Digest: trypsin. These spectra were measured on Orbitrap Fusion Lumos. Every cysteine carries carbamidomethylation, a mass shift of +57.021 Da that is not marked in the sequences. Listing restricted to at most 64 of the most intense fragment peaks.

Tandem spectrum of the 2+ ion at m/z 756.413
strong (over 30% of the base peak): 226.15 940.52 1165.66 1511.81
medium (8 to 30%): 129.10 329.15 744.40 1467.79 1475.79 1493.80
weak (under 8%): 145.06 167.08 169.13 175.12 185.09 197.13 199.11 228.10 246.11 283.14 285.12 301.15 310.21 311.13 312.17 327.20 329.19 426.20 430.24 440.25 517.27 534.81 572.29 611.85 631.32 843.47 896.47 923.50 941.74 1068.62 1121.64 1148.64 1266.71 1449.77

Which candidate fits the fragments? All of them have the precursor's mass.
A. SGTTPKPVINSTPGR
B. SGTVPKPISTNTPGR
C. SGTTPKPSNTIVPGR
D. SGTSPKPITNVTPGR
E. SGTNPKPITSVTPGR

Option A. The b and y ion matches total 14 for A, 6 for B, 11 for C, 7 for D and 7 for E.

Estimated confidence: 99%
Peak annotations: 175.12 = y1+; 329.19 = y3+; 430.24 = y4+; 517.27 = y5+; 631.32 = y6+; 744.40 = y7+; 843.47 = y8+; 940.52 = y9+; 1068.62 = y10+; 534.81 = y10++; 1165.66 = y11+; 1266.71 = y12+; 145.06 = b2+; 246.11 = b3+; 312.17 = y3-NH3+; 923.50 = y9-NH3+; 1148.64 = y11-NH3+; 228.10 = b3-H2O+; 329.15 = b4-H2O+; 426.20 = b5-H2O+; 1511.81 = precursor+; 169.13 = PV-CO internal; 197.13 = PV internal; 199.11 = TP internal; 226.15 = PK internal; 310.21 = PVI internal; 327.20 = TPK internal